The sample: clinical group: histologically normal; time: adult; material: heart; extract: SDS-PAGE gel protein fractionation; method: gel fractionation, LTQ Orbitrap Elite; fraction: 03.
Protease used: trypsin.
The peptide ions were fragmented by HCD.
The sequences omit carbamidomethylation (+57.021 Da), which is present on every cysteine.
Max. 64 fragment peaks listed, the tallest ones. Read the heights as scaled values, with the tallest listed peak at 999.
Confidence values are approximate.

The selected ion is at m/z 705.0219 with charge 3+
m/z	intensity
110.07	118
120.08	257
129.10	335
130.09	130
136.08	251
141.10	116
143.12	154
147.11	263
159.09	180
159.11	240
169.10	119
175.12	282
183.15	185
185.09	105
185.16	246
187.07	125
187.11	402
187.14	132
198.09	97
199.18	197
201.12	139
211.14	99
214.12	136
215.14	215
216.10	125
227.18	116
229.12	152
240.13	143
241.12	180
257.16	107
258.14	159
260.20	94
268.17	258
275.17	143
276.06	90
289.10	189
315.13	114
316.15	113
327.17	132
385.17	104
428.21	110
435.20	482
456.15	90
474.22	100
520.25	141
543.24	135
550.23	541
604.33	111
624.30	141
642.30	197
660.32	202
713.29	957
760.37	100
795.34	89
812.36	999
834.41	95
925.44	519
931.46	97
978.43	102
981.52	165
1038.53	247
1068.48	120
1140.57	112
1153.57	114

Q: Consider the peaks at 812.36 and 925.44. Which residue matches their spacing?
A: The residue mass of leucine or isoleucine (L/I) is 113.08, which matches the gap of 113.08.

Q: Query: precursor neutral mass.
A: First m/z − 1.00728, then × 3: 2112.044 Da.

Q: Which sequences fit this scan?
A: {"VSVESSAVNTTLIVYDCQK": "high"}

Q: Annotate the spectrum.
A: 147.11 (y1), 275.17 (y2), 435.20 (y3), 550.23 (y4), 713.29 (y5), 812.36 (y6), 925.44 (y7), 1038.53 (y8), 187.11 (b2), 660.32 (b7), 129.10 (y1-H2O), 130.09 (y1-NH3), 257.16 (y2-H2O), 258.14 (y2-NH3), 795.34 (y6-NH3), 169.10 (b2-H2O), 268.17 (b3-H2O), 642.30 (b7-H2O), 159.11 (a2), 187.14 (internal TL-CO), 198.09 (internal NT-H2O), 199.18 (internal LI-CO), 201.12 (internal VE-CO), 214.12 (internal VN), 215.14 (internal TL), 216.10 (internal NT), 227.18 (internal LI), 229.12 (internal VE), 276.06 (internal DC), 289.10 (internal CQ), 316.15 (internal SVE), 136.08 (imm Y)